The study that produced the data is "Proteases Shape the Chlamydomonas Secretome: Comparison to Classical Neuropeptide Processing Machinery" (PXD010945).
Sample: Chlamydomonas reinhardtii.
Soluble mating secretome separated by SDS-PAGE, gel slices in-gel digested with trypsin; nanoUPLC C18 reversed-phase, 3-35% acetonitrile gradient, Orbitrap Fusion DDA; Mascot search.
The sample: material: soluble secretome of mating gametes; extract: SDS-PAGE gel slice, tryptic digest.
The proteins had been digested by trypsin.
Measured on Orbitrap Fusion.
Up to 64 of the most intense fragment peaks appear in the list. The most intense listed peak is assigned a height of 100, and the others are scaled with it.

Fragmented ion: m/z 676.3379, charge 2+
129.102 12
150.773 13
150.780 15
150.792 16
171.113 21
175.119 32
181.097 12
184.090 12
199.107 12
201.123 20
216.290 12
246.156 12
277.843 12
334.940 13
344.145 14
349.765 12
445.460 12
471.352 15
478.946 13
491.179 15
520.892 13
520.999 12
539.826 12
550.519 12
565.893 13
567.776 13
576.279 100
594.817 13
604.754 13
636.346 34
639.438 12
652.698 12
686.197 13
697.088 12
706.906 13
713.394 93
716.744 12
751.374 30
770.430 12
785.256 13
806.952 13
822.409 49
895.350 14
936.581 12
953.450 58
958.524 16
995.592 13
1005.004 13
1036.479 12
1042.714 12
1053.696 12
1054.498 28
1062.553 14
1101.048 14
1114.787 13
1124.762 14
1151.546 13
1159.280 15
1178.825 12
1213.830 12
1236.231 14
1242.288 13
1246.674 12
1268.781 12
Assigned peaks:
| m/z | ion |
|---|---|
| 175.12 | y1 |
| 636.35 | y5 |
| 751.37 | y6 |
| 822.41 | y7 |
| 953.45 | y8 |
| 1054.50 | y9 |
| 1151.55 | y10 |
| 576.28 | y10^2 |
| 201.12 | b2 |
| 1036.48 | y9-H2O |
Plausible peptides: {"LSPTMADYGQLR": "very strong, 99%"}
Molecular formula: C58H94N16O19S
Calculated monoisotopic mass: 1350.6602 Da
Backbone bonds with an ion: 7 of 11
From protein: Cytochrome P450 (CHLRE_08g373100v5, A0A2K3DHB8)
Location: 411-422
Organism: Chlamydomonas reinhardtii
Precursor neutral mass: 1350.661 Da